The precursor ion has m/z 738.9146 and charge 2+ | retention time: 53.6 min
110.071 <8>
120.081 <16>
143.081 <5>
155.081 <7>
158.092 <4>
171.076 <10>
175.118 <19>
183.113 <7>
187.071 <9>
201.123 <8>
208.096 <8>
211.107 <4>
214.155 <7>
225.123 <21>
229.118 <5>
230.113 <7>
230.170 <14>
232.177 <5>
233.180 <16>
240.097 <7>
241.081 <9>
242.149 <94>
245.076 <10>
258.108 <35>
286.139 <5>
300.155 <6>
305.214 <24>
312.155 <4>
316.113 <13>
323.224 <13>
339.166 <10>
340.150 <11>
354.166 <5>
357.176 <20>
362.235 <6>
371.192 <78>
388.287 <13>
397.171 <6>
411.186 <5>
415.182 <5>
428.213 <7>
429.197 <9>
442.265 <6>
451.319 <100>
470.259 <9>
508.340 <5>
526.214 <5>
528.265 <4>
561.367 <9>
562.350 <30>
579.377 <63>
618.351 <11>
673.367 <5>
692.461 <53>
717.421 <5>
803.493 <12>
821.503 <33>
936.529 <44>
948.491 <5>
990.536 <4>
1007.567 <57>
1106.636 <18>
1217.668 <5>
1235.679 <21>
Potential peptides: {"IQEVADELQK[TMTpro]": "99%"}
PTMs: a TMTpro tag on K10
Intensity explained: 79%
From protein: ADP-ribosylation factor 4 (ARF4, P18085)
Taxon: Homo sapiens
Neutral mass: 1475.815 Da
Residues the ladder does not order: I1-Q2
Peak identities: 451.319 y1, 242.149 b2, 371.192 b3, 579.377 y2, 1007.567 y6, 692.461 y3, 936.529 y5, 258.108 internal-QE, 821.503 y4, 562.350 y2-NH3, 305.214 intact tag, 225.123 b2-NH3, 1235.679 y8, 357.176 internal-QEV, 1106.636 y7, 316.113 internal-ADE, 803.493 y4-H2O, 339.166 internal-QEV-H2O, 245.076 internal-DE, 470.259 b4, 561.367 y2-H2O, 429.197 internal-ADEL, 187.071 internal-AD, 201.123 internal-EV-CO, 240.097 internal-QE-H2O, 214.155 a2, 230.113 internal-QE-CO, 428.213 internal-QEVA, 442.265 a4, 300.155 internal-EVA, 229.118 internal-EV, 354.166 b3-NH3, 1217.668 y8-H2O, 415.182 internal-EVAD, 286.139 internal-VAD, 673.367 y9-H2O²⁺, 211.107 internal-EV-H2O, 990.536 y6-NH3

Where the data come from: Material from Homo sapiens was analysed. Proteins were cut into peptides with trypsin. Instrument used: Orbitrap Exploris 480. Fragmentation used: HCD.